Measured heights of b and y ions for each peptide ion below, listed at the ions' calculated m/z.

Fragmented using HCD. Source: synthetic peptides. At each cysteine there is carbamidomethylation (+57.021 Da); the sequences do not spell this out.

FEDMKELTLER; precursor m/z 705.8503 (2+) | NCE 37
175.119 = 41% "y(1)",
277.118 = 30% "b(2)",
304.162 = 7% "y(2)",
392.145 = 77% "b(3)",
417.246 = 9% "y(3)",
444.761 = 13% "y(7)++",
510.281 = 7% "y(8)++",
518.293 = 29% "y(4)",
523.186 = 2% "b(4)",
567.795 = 7% "y(9)++",
631.377 = 60% "y(5)",
760.420 = 100% "y(6)",
780.323 = 5% "b(6)",
888.515 = 52% "y(7)",
893.407 = 1% "b(7)",
1019.555 = 26% "y(8)",
1134.582 = 35% "y(9)",
1263.625 = 7% "y(10)"

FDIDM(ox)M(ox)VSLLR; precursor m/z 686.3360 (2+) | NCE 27
175.119 = 36% "y(1)",
263.103 = 84% "b(2)",
288.203 = 32% "y(2)",
376.187 = 12% "b(3)",
401.287 = 26% "y(3)",
441.233 = 21% "y(7)++",
488.319 = 100% "y(4)",
491.214 = 19% "b(4)",
498.746 = 30% "y(8)++",
555.288 = 68% "y(9)++",
587.388 = 41% "y(5)",
612.802 = 9% "y(10)++",
638.249 = 9% "b(5)",
734.423 = 39% "y(6)",
785.284 = 7% "b(6)",
881.458 = 39% "y(7)",
884.353 = 8% "b(7)",
971.385 = 2% "b(8)",
996.485 = 94% "y(8)",
1084.469 = 2% "b(9)",
1109.569 = 20% "y(9)",
1197.553 = 2% "b(10)",
1224.596 = 10% "y(10)"

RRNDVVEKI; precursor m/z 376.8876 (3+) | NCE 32
132.102 = 13% "y(1)",
157.108 = 2% "b(2)++",
214.130 = 2% "b(3)++",
260.197 = 4% "y(2)",
271.643 = 100% "b(4)++",
321.178 = 27% "b(5)++",
370.712 = 19% "b(6)++",
389.239 = 1% "y(3)",
435.233 = 29% "b(7)++",
499.281 = 19% "b(8)++",
542.279 = 5% "b(4)",
641.348 = 2% "b(5)",
740.416 = 2% "b(6)",
869.459 = 2% "b(7)"

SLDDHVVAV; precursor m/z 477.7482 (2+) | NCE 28
118.086 = 70% "y(1)",
189.123 = 74% "y(2)",
201.123 = 26% "b(2)",
288.192 = 2% "y(3)",
316.150 = 2% "b(3)",
334.156 = 9% "b(6)++",
383.690 = 4% "b(7)++",
419.209 = 4% "b(8)++",
434.232 = 1% "y(8)++",
524.319 = 3% "y(5)",
568.236 = 34% "b(5)",
667.305 = 88% "b(6)",
754.373 = 43% "y(7)",
766.373 = 100% "b(7)",
837.410 = 71% "b(8)",
867.457 = 4% "y(8)"